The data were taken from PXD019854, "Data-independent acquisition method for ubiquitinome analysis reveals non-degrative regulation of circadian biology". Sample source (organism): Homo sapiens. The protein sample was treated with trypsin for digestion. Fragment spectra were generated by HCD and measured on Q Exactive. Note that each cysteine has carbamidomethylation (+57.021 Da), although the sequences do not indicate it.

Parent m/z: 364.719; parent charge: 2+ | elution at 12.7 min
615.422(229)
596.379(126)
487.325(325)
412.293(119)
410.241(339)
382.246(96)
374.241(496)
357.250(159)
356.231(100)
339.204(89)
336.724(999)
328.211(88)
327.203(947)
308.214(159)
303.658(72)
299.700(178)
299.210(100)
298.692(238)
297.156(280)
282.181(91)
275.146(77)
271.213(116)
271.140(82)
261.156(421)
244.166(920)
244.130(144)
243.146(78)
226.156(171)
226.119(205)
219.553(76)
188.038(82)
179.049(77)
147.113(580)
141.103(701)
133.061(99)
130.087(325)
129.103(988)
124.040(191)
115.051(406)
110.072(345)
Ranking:
#1 KDLGAPK, 60%
#2 something else, 40%
Fragment ions:
mz,ion
129.103,y(1)-H2O
130.087,y(1)-NH3
147.113,y(1)
226.119,b(2)-H2O
226.156,y(2)-H2O
244.130,b(2)
244.166,y(2)
339.204,b(3)-H2O